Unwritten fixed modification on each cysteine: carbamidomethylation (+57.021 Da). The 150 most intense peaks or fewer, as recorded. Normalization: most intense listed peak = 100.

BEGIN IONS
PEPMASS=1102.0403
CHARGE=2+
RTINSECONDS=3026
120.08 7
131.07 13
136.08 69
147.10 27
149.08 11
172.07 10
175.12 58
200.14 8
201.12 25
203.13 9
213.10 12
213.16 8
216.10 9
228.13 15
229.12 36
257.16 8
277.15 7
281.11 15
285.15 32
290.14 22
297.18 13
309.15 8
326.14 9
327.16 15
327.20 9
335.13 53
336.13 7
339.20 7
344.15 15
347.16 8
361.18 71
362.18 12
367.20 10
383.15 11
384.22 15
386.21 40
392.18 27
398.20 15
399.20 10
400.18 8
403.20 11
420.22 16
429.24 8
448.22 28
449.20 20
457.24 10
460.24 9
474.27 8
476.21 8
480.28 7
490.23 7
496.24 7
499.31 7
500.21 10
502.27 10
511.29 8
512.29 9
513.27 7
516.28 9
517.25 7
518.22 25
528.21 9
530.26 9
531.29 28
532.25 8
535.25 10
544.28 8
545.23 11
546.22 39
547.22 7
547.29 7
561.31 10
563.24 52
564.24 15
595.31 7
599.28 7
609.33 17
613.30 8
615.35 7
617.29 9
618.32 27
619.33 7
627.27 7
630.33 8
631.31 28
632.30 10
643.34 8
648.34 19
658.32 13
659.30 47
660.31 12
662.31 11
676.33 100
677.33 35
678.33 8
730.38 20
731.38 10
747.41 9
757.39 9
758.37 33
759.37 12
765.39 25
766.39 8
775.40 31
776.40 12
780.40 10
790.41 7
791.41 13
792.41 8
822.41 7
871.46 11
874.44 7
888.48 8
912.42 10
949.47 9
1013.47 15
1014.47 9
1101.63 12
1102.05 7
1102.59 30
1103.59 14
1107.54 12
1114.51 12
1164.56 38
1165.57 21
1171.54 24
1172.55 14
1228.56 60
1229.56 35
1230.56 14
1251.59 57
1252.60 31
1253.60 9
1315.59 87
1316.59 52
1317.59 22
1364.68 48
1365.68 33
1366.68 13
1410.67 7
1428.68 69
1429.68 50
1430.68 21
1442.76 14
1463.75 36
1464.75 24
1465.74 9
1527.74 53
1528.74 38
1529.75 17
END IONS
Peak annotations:
175.12 y1
290.14 y2
361.18 y3
474.27 y4
531.29 y5
618.32 y6
765.39 y7
912.42 y8
1013.47 y9
1114.51 y10
1171.54 y11
1228.56 y12
1315.59 y13
1428.68 y14
1527.74 y15
229.12 b2
392.18 b3
449.20 b4
563.24 b5
676.33 b6
775.40 b7
888.48 b8
344.15 y3-NH3
457.24 y4-NH3
949.47 y9-CH4SO
1107.54 y11-CH4SO
1164.56 y12-CH4SO
1251.59 y13-CH4SO
1364.68 y14-CH4SO
1410.67 y14-H2O
1463.75 y15-CH4SO
545.23 b5-H2O
546.22 b5-NH3
658.32 b6-H2O
659.30 b6-NH3
757.39 b7-H2O
758.37 b7-NH3
871.46 b8-NH3
201.12 a2
535.25 a5
648.34 a6
172.07 internal-GN
200.14 internal-NI-CO
213.16 internal-IV
216.10 internal-GGT
228.13 internal-NI
277.15 internal-LY
285.15 internal-GNI
327.20 internal-NIV
335.13 internal-YGN
384.22 internal-GNIV
448.22 internal-LYGN
120.08 Imm-F
136.08 Imm-Y
547.22 b5-NH3 M+1
564.24 b5 M+1
619.33 y6 M+1
660.31 b6-NH3 M+1
677.33 b6 M+1
678.33 b6 M+2
759.37 b7-NH3 M+1
766.39 y7 M+1
776.40 b7 M+1
1014.47 y9 M+1
1165.57 y12-CH4SO M+1
1172.55 y11 M+1
1229.56 y12 M+1
1230.56 y12 M+2
1252.60 y13-CH4SO M+1
1253.60 y13-CH4SO M+2
1316.59 y13 M+1
1317.59 y13 M+2
1365.68 y14-CH4SO M+1
1366.68 y14-CH4SO M+2
1429.68 y14 M+1
1430.68 y14 M+2
1464.75 y15-CH4SO M+1
1465.74 y15-CH4SO M+2
1528.74 y15 M+1
1529.75 y15 M+2
Possible identities:
* DLYGNIVLSGGTTM[Oxidation]FSGIADR, probability 99%
Modified residues: oxidation on M14
Elemental formula: C95H151N25O33S
Theoretical neutral mass: 2202.0627 Da
Precursor mass error: +1.5 ppm
Explained intensity: 73%
Cleavages seen: 19 of 20
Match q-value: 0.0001
Neutral mass: 2202.066 Da
Residues whose order the peaks leave open: D1-L2

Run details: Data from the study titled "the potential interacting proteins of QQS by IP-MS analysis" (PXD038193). Sample: Arabidopsis thaliana. Conditions of this sample: material: anthers; time: flower stage 12-15; genotype: wild type; extract: anti-FLAG immunoprecipitation. Proteolysis was carried out with trypsin. Fragmentation by HCD; spectra measured on LTQ.